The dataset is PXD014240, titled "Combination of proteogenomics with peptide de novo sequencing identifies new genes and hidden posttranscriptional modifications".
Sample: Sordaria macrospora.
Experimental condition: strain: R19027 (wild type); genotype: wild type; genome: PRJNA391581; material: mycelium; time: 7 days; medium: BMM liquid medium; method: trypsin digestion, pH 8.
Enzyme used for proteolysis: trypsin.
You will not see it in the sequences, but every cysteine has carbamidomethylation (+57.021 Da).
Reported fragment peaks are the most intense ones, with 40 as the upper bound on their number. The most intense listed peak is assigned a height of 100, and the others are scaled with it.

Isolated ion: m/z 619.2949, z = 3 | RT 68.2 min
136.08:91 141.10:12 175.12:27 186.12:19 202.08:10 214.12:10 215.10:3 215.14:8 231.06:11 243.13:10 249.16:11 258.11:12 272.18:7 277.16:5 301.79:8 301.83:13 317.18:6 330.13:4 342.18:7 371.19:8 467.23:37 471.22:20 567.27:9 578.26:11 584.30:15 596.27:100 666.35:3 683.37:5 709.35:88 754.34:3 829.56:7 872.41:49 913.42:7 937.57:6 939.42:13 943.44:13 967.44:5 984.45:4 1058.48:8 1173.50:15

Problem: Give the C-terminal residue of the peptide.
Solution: R = arginine.

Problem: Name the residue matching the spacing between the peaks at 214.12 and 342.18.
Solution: It works out to 128.06, which fits glutamine (Q) (residue mass 128.06).

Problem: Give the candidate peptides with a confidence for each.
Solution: NVQELVDDAYIEYER [very high, 99%]

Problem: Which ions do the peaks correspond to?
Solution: 136.08: Imm-Y | 175.12: y(1) | 186.12: a(2) | 214.12: b(2) | 215.10: internal VD | 215.14: internal EL-CO | 231.06: internal DD | 243.13: internal EL | 249.16: internal YI-CO | 258.11: internal QE | 277.16: internal YI | 330.13: internal VDD | 342.18: b(3) | 371.19: internal QEL | 467.23: y(3) | 471.22: b(4) | 567.27: b(5)-NH3 | 578.26: y(4)-H2O | 584.30: b(5) | 596.27: y(4) | 666.35: b(6)-NH3 | 683.37: b(6) | 709.35: y(5) | 872.41: y(6) | 913.42: b(8) | 943.44: y(7) | 967.44: b(9)-NH3 | 1058.48: y(8) | 1173.50: y(9)

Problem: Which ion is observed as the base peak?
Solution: At m/z 596.27: y(4), corresponding to the last 4 residues (EYER), charge 1+.

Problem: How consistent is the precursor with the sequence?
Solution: The m/z calculates to 619.2951, so the error is -0.4 ppm.

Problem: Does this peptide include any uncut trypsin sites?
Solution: No missed cleavages.